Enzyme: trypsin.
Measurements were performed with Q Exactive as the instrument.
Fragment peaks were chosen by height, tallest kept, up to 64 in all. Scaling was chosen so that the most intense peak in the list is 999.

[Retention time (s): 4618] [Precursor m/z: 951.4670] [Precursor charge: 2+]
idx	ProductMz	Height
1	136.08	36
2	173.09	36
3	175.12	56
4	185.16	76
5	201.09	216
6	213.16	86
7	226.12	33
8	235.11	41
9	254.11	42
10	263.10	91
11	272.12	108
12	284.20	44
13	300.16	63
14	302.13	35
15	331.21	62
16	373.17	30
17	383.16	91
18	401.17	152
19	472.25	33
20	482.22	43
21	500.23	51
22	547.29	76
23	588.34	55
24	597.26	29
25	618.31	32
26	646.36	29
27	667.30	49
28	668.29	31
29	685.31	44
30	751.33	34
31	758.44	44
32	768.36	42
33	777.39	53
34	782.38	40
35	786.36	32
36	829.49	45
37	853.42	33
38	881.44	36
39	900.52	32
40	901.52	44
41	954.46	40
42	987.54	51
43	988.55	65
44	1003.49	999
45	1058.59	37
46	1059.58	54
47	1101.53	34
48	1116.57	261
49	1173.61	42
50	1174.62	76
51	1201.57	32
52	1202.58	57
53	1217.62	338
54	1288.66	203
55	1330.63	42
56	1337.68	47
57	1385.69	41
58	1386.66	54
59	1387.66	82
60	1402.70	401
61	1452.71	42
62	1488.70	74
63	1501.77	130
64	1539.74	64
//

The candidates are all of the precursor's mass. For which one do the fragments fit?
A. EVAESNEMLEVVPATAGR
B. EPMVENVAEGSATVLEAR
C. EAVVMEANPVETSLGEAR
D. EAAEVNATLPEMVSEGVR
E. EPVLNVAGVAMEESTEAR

Option D: EAAEVNATLPEMVSEGVR. The matched b and y ions number 3 for A, 1 for B, 3 for C, 17 for D and 1 for E.

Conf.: 99%
Labelled peaks:
ion	m/z
y9+	1003.49
y13+	1402.70
y11+	1217.62
y10+	1116.57
b2+	201.09
y12+	1288.66
b4+	401.17
y14+	1501.77
b3+	272.12
b4-H2O+	383.16
y5+	547.29
internal-AEV	300.16
y3+	331.21
y1+	175.12
y7+	777.39
b5+	500.23
b7-H2O+	667.30
b7+	685.31
b5-H2O+	482.22
b8-H2O+	768.36
b3-H2O+	254.11
b9-H2O+	881.44
a2+	173.09
b8+	786.36
b7-NH3+	668.29
a4+	373.17
y6+	646.36
b6-NH3+	597.26